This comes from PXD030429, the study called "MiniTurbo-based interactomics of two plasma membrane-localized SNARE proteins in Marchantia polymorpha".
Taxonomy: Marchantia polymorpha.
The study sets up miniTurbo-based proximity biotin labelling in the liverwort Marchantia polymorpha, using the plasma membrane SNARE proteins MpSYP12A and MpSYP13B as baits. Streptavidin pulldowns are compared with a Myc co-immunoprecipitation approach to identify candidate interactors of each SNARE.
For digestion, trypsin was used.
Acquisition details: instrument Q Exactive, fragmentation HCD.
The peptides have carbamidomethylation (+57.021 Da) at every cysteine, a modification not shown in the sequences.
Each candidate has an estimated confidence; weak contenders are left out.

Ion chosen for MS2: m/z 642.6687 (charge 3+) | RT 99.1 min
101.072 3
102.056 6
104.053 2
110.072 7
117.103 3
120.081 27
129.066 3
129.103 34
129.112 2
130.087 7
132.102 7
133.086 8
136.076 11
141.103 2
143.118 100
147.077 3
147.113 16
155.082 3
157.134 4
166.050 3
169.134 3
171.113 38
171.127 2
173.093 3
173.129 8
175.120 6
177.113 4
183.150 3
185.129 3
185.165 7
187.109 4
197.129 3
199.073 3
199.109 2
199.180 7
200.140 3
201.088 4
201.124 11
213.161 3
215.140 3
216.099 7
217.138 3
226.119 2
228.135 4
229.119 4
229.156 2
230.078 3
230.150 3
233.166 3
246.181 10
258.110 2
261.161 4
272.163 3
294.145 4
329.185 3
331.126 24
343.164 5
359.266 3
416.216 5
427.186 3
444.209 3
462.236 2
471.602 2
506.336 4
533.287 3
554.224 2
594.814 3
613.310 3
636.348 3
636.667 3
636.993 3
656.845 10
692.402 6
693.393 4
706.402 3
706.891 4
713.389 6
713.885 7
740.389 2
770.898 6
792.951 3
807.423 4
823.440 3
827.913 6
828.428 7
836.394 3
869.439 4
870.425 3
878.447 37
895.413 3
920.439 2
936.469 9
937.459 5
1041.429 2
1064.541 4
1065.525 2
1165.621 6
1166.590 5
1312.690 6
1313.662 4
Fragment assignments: {"147.113": "y1 +K", "246.181": "y2 +V", "359.266": "y3 +L", "506.336": "y4 +F", "692.402": "y6 +GE", "807.423": "y7 +D", "936.469": "y8 +E", "1165.621": "y10 +TK", "1312.690": "y11 +F", "656.845": "y11^2", "713.389": "y12^2 +I", "770.898": "y13^2 +D", "827.913": "y14^2 +N", "878.447": "y15^2 +T", "171.113": "b2 +AV", "272.163": "b3 +T", "129.103": "y1-18", "130.087": "y1-17", "229.156": "y2-17", "869.439": "y15-18^2", "143.118": "a2", "636.667": "prec-18^3", "636.993": "prec-17^3", "173.129": "int(VT-28)", "185.165": "int(LV-28)", "201.124": "int(VT)", "213.161": "int(LV)", "216.099": "int(TN)", "229.119": "int(DI)", "230.078": "int(ND)", "230.150": "int(TK)", "233.166": "int(IF-28)", "261.161": "int(IF)", "331.126": "int(TND)", "343.164": "int(NDI)", "444.209": "int(TNDI)", "102.056": "immonium E", "120.081": "immonium F", "713.885": "y12^2 M+1"}
Candidate peptides:
- AVTNDIFTKEDGEFLVK: 99%
Modified residues: none
Monoisotopic mass: 1924.9782 Da
Mass error: +3.1 ppm
Share of listed intensity explained: 67%
From protein: Urease accessory protein G (AXG93_2145s1800, A0A176VYN0)
Cleavage: one end was not made by the enzyme
Order not fixed by the main ion series: A1-V2, T8-K9, G12-E13